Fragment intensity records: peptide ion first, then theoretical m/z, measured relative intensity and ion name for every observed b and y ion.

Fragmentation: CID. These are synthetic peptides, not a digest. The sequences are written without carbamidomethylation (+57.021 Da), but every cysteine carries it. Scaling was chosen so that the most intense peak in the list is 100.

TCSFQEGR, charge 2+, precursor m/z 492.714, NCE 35
    (175.119,1) [y1]
    (232.140,8) [y2]
    (245.124,1) [y4^2]
    (262.086,28) [b2]
    (318.659,1) [y5^2]
    (349.118,5) [b3]
    (361.183,9) [y3]
    (362.175,1) [y6^2]
    (442.190,12) [y7^2]
    (489.242,1) [y4]
    (496.186,1) [b4]
    (624.245,2) [b5]
    (636.310,14) [y5]
    (723.342,100) [y6]
    (753.287,3) [b6]
    (810.309,1) [b7]
    (883.373,1) [y7]

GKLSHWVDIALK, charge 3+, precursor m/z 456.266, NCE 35
    (147.113,3) [y1]
    (150.108,1) [b3^2]
    (166.121,1) [y3^2]
    (186.124,14) [b2]
    (222.663,1) [y4^2]
    (260.197,4) [y2]
    (262.153,7) [b5^2]
    (280.176,1) [y5^2]
    (299.208,3) [b3]
    (331.234,4) [y3]
    (355.193,20) [b6^2]
    (386.240,2) [b4]
    (404.727,20) [b7^2]
    (422.750,18) [y7^2]
    (444.318,42) [y4]
    (462.240,2) [b8^2]
    (491.279,23) [y8^2]
    (518.782,4) [b9^2]
    (523.299,26) [b5]
    (534.795,30) [y9^2]
    (554.301,22) [b10^2]
    (559.345,28) [y5]
    (591.338,100) [y10^2]
    (610.843,17) [b11^2]
    (655.385,1) [y11^2]
    (658.413,27) [y6]
    (709.378,2) [b6]
    (808.446,1) [b7]
    (844.493,15) [y7]
    (923.473,1) [b8]
    (981.552,1) [y8]
    (1036.557,1) [b9]
    (1107.595,2) [b10]

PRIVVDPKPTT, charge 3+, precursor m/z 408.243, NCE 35
    (127.584,1) [b2^2]
    (184.126,1) [b3^2]
    (233.660,1) [b4^2]
    (254.161,1) [b2]
    (367.245,4) [b3]
    (379.208,3) [y7^2]
    (389.235,1) [b7^2]
    (428.742,1) [y8^2]
    (446.261,5) [y4]
    (453.282,1) [b8^2]
    (466.314,46) [b4]
    (485.284,1) [y9^2]
    (501.808,1) [b9^2]
    (543.314,100) [y5]
    (552.332,68) [b10^2]
    (563.335,1) [y10^2]
    (565.382,23) [b5]
    (658.341,22) [y6]
    (680.409,36) [b6]
    (757.409,3) [y7]
    (777.462,1) [b7]
    (856.477,1) [y8]
    (905.557,1) [b8]

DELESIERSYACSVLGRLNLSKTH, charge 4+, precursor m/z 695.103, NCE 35
    (195.783,1) [y5^3]
    (233.798,1) [y6^3]
    (245.077,9) [b2]
    (257.124,5) [y2]
    (293.171,1) [y5^2]
    (323.526,1) [y8^3]
    (350.193,1) [y6^2]
    (358.161,7) [b3]
    (380.228,1) [y10^3]
    (385.219,1) [y3]
    (413.251,2) [y11^3]
    (442.261,1) [y12^3]
    (472.251,4) [y4]
    (484.785,3) [y8^2]
    (487.203,7) [b4]
    (495.605,11) [y13^3]
    (513.296,43) [y9^2]
    (519.284,8) [y14^3]
    (530.251,2) [b9^2]
    (569.838,100) [y10^2]
    (573.638,4) [y15^3]
    (574.235,7) [b5]
    (585.336,3) [y5]
    (611.783,7) [b10^2]
    (619.372,21) [y11^2]
    (647.302,11) [b11^2]
    (654.683,24) [y17^3]
    (655.983,6) [b17^3]
    (662.888,38) [y12^2]
    (687.320,1) [b6]
    (697.697,1) [y18^3]
    (699.378,1) [y6]
    (727.317,12) [b12^2]
    (731.692,5) [b19^3]
    (735.392,24) [y19^3]
    (742.904,38) [y13^2]
    (769.386,5) [b20^3]
    (770.833,6) [b13^2]
    (778.422,48) [y14^2]
    (798.397,7) [b21^3]
    (816.362,5) [b7]
    (820.367,8) [b14^2]
    (859.954,6) [y15^2]
    (876.909,8) [b15^2]
    (903.470,8) [y16^2]
    (905.420,1) [b16^2]
    (968.564,2) [y8]
    (972.463,3) [b8]
    (981.521,1) [y17^2]
    (983.470,2) [b17^2]
    (1025.585,1) [y9]
    (1040.012,1) [b18^2]
    (1046.042,4) [y18^2]
    (1059.495,5) [b9]
    (1097.034,1) [b19^2]
    (1102.584,1) [y19^2]
    (1197.092,1) [b21^2]
    (1210.621,1) [y21^2]
    (1222.559,5) [b10]
    (1261.139,1) [b22^2]
    (1293.596,5) [b11]
    (1311.663,1) [b23^2]
    (1331.684,1) [y23^2]
    (1453.626,1) [b12]
    (1540.658,1) [b13]
    (1639.727,1) [b14]

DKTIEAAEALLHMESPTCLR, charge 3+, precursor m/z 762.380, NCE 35
    (244.129,5) [b2]
    (275.144,1) [y4^2]
    (288.203,1) [y2]
    (294.155,1) [b5^2]
    (323.671,1) [y5^2]
    (345.177,3) [b3]
    (365.193,1) [b7^2]
    (367.187,1) [y6^2]
    (448.234,1) [y3]
    (458.261,4) [b4]
    (465.232,1) [b9^2]
    (497.228,1) [y8^2]
    (521.774,1) [b10^2]
    (549.281,1) [y4]
    (565.758,11) [y9^2]
    (578.316,1) [b11^2]
    (587.304,3) [b5]
    (622.300,2) [y10^2]
    (646.334,19) [y5]
    (646.846,19) [b12^2]
    (658.341,3) [b6]
    (678.842,4) [y11^2]
    (712.366,6) [b13^2]
    (714.360,11) [y12^2]
    (729.378,3) [b7]
    (733.366,18) [y6]
    (776.887,7) [b14^2]
    (778.882,6) [y13^2]
    (814.400,17) [y14^2]
    (820.403,4) [b15^2]
    (849.919,33) [y15^2]
    (858.420,3) [b8]
    (862.409,21) [y7]
    (868.930,1) [b16^2]
    (914.440,53) [y16^2]
    (919.454,1) [b17^2]
    (929.457,3) [b9]
    (970.982,60) [y17^2]
    (993.449,22) [y8]
    (999.469,2) [b18^2]
    (1021.506,100) [y18^2]
    (1042.542,4) [b10]
    (1056.011,1) [b19^2]
    (1085.553,1) [y19^2]
    (1130.508,15) [y9]
    (1155.626,7) [b11]
    (1243.592,4) [y10]
    (1292.684,1) [b12]
    (1356.676,2) [y11]
    (1423.725,1) [b13]
    (1427.713,1) [y12]
    (1552.768,1) [b14]
    (1556.756,1) [y13]
    (1627.793,1) [y14]
    (1639.800,1) [b15]
    (1698.830,1) [y15]
    (1736.852,1) [b16]
    (1827.873,1) [y16]
    (1940.957,1) [y17]